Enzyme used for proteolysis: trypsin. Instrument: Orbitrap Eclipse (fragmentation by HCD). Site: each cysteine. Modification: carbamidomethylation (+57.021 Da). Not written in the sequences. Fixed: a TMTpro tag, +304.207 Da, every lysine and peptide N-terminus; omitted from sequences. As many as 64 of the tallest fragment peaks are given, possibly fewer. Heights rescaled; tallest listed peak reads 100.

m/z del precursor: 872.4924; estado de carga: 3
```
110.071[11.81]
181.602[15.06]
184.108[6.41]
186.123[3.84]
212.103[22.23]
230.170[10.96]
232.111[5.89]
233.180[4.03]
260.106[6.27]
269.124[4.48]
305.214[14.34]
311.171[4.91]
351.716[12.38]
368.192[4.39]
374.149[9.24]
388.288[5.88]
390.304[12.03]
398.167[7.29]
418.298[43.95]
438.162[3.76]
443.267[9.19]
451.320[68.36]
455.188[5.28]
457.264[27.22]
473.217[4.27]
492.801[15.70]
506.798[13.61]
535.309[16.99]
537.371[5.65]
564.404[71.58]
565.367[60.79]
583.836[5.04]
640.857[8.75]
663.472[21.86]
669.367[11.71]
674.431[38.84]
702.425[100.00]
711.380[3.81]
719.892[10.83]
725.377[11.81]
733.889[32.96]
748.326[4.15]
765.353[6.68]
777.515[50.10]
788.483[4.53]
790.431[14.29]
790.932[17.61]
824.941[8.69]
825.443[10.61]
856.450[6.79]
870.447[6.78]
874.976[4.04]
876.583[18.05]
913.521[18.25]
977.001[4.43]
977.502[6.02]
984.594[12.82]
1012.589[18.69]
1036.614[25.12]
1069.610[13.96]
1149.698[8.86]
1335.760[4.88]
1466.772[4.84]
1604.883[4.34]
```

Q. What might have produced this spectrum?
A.
- IFHPNVGPNGEICVNVLK (confidence 99%)

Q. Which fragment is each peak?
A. 110.071 [imm. H]; 184.108 [internal-PN-CO]; 212.103 [internal-PN]; 232.111 [internal-CV-CO]; 260.106 [internal-CV]; 269.124 [internal-GPN]; 305.214 [cleaved tag]; 311.171 [internal-PNV]; 351.716 [b3++]; 368.192 [internal-PNVG]; 374.149 [internal-CVN]; 390.304 [a1]; 398.167 [internal-PNGE]; 418.298 [b1]; 451.320 [y1]; 457.264 [b5++]; 473.217 [internal-CVNV]; 506.798 [b6++]; 535.309 [b7++]; 537.371 [a2]; 564.404 [y2]; 565.367 [b2]; 583.836 [b8++]; 640.857 [b9++]; 663.472 [y3]; 669.367 [b10++]; 674.431 [a3]; 702.425 [b3]; 725.377 [b11-NH3++]; 733.889 [b11++]; 777.515 [y4]; 790.431 [b12++]; 790.932 [b12++ isotope]; 870.447 [b13++]; 876.583 [y5]; 913.521 [b5]; 977.001 [b15++]; 977.502 [b15++ isotope]; 984.594 [a6]; 1012.589 [b6]; 1036.614 [y6]; 1069.610 [b7]; 1149.698 [y7]; 1335.760 [y9]; 1466.772 [b11]